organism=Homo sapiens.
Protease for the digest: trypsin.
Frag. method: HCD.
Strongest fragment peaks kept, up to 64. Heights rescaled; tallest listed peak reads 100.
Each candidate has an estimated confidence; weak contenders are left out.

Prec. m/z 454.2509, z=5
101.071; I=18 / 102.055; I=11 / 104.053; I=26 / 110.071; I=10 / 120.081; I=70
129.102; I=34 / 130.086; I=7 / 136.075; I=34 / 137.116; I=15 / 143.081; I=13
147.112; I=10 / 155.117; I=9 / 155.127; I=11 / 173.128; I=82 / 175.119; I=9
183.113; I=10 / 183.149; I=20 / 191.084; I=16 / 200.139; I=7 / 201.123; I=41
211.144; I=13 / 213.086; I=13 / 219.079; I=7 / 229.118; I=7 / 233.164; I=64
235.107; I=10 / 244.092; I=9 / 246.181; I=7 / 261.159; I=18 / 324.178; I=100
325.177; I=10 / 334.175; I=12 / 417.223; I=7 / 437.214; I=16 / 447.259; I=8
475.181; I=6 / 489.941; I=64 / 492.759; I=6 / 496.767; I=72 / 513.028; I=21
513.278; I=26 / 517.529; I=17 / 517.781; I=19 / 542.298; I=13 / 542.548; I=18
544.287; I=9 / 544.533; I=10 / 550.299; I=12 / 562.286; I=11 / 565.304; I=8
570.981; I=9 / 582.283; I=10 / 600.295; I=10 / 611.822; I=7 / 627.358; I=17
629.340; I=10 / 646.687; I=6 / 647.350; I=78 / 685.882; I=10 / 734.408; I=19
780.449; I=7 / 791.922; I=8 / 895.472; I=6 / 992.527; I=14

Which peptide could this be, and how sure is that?
TVENIKDPLFRFFEREVK
Probability: 99%
Also possible: n/a

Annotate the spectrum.
173.128: a2+, 120.081: immonium F, 489.941: y11+++, 201.123: b2+, 129.102: y1-H2O+, 734.408: y11++, 102.055: immonium E, 183.113: b2-H2O+, 147.112: y1+, 685.882: y10++, 629.340: y9++, 570.981: y13+++, 791.922: y12++, 246.181: y2+, 130.086: y1-NH3+, 646.687: y15+++

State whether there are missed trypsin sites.
Yes; the enzyme missed 3, after K6, R11 and R15.

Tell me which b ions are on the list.
b2.

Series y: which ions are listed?
y1, y2, y9, y10, y11, y12, y13 and y15.